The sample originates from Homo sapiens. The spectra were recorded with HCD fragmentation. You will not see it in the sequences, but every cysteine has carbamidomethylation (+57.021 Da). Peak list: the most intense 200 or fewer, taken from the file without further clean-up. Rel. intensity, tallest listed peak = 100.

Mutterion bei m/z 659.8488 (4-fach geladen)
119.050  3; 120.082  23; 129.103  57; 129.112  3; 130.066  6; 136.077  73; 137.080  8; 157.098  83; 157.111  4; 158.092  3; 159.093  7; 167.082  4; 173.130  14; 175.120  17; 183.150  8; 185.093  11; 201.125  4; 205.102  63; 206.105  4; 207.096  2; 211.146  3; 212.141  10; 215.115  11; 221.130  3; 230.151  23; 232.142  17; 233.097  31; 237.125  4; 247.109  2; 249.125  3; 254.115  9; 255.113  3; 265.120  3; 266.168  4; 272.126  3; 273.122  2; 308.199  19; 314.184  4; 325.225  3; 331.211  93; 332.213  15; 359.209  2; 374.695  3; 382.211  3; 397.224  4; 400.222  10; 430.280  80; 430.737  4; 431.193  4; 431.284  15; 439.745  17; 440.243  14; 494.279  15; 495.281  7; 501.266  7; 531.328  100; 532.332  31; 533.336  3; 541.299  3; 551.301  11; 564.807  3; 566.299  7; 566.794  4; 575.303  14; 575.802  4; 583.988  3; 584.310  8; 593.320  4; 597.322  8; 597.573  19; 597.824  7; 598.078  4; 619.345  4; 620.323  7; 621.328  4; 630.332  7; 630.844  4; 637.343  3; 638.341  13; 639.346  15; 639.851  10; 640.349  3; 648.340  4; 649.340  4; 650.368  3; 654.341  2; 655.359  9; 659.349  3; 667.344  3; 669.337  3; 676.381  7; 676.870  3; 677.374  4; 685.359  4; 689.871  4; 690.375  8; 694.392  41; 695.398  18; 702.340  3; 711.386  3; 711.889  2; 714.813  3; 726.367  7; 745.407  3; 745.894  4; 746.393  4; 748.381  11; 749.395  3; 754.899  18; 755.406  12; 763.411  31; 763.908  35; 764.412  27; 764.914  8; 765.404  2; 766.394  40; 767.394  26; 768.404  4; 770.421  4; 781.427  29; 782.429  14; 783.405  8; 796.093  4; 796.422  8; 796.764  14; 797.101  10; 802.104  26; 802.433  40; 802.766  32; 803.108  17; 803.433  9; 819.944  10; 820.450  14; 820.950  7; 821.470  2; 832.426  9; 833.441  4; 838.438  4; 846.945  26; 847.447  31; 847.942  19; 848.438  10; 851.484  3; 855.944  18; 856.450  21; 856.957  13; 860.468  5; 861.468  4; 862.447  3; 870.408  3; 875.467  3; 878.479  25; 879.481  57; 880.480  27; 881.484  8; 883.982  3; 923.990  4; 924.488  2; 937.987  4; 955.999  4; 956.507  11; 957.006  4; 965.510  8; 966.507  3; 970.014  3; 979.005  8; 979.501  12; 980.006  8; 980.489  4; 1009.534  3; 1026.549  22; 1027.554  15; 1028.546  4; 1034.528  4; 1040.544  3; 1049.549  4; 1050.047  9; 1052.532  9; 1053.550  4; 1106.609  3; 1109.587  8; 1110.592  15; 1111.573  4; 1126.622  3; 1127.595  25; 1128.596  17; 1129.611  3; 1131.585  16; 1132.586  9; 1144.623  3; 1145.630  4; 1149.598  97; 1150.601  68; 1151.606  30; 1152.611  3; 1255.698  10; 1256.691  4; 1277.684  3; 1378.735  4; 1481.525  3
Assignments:
175.120	y1
232.142	y2
331.211	y3
430.280	y4
531.328	y5
266.168	y5++
694.392	y6
781.427	y7
878.479	y8
439.745	y8++
965.510	y9
1052.532	y10
1149.598	y11
575.303	y11++
1277.684	y12
639.346	y12++
1378.735	y13
689.871	y13++
763.411	y14++
819.944	y15++
883.982	y16++
955.999	y18++
802.104	y22+++
233.097	b2
726.367	b6
1111.573	b10
157.111	y1-H2O
158.092	y1-NH3
215.115	y2-NH3
314.184	y3-NH3
676.381	y6-H2O
677.374	y6-NH3
382.211	y7-H2O++
860.468	y8-H2O
430.737	y8-H2O++
1034.528	y10-H2O
1131.585	y11-H2O
566.299	y11-H2O++
630.844	y12-NH3++
754.899	y14-NH3++
875.467	y16-NH3++
1040.544	y19-NH3++
205.102	a2
129.103	int. VG-CO
157.098	int. VG
167.082	int. PS-H2O
173.130	int. TV-CO
183.150	int. PL-CO
185.093	int. PS
201.125	int. TV
211.146	int. PL
212.141	int. TK-H2O
221.130	int. FT-CO
230.151	int. TK
237.125	int. YT-CO
247.109	int. YT-H2O
249.125	int. FT
254.115	int. PSS-H2O
255.113	int. GSQ-H2O
265.120	int. YT
272.126	int. PSS
273.122	int. GSQ
308.199	int. PPL
397.224	int. PLW
400.222	int. KPSS
494.279	int. PPLW
551.301	int. PPLWG
669.337	int. PLWGSQ
120.082	immonium F
136.077	immonium Y
159.093	immonium W
137.080	immonium Y isotope
206.105	a2 isotope
332.213	y3 isotope
431.284	y4 isotope
440.243	y8++ isotope
495.281	int. PPLW isotope
532.332	y5 isotope
533.336	y5 2nd isotope
575.802	y11++ isotope
639.851	y12++ isotope
640.349	y12++ 2nd isotope
695.398	y6 isotope
755.406	y14-NH3++ isotope
763.908	y14++ isotope
764.412	y14++ 2nd isotope
764.914	y14++ 3rd isotope
782.429	y7 isotope
802.433	y22+++ isotope
802.766	y22+++ 2nd isotope
820.450	y15++ isotope
820.950	y15++ 2nd isotope
861.468	y8-H2O isotope
966.507	y9 isotope
1132.586	y11-H2O isotope
1150.601	y11 isotope
1151.606	y11 2nd isotope
1152.611	y11 3rd isotope
Assignment: TMPPLWGSQIFTKPSSPSYTVVGR (99%)
Elemental formula: C121H186N30O34S
Cleavages seen: 18 of 23
Protein: Protein CIMAP1D (CIMAP1D, Q3SX64)
Location: 165-188
Organism: Homo sapiens
Order not fixed by the main ion series: T1-M2, P3-W6, G7-S8